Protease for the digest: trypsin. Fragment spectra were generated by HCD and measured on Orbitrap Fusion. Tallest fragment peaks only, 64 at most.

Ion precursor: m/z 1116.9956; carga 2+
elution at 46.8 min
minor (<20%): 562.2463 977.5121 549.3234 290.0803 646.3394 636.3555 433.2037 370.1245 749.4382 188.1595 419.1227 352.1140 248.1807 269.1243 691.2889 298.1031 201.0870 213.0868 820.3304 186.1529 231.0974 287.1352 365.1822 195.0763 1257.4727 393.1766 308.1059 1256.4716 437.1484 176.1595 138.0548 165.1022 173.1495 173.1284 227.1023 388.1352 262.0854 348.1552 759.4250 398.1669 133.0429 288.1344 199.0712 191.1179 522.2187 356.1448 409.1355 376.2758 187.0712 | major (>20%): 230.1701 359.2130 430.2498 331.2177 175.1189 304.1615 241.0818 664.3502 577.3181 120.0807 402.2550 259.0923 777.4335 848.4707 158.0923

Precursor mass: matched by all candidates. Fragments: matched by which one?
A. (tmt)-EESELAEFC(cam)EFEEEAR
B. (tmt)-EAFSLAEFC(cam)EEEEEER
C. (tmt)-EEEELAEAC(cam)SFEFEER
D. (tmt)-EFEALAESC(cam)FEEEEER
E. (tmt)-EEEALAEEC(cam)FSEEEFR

B, sequence (tmt)-EAFSLAEFC(cam)EEEEEER.

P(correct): 99%
Labelled peaks:
imm F: 120.0807
imm C(cam): 133.0429
y1-NH3: 158.0923
y1: 175.1189
int(AE): 201.0870
tag ion: 230.1701
int(EE-CO): 231.0974
int(EE-H2O): 241.0818
int(EE): 259.0923
int(C(cam)E-CO): 262.0854
y2-NH3: 287.1352
int(C(cam)E): 290.0803
y2: 304.1615
int(FC(cam)): 308.1059
a1: 331.2177
int(AEF): 348.1552
b1: 359.2130
int(EEE-H2O): 370.1245
int(EEE): 388.1352
a2: 402.2550
int(C(cam)EE): 419.1227
b2: 430.2498
y3: 433.2037
int(EFC(cam)): 437.1484
a3: 549.3234
y4: 562.2463
b3: 577.3181
a4: 636.3555
b4-H2O: 646.3394
b4: 664.3502
y5: 691.2889
a5: 749.4382
b5-H2O: 759.4250
b5: 777.4335
y6: 820.3304
b6: 848.4707
b7: 977.5121
y9: 1256.4716
y9 M+1: 1257.4727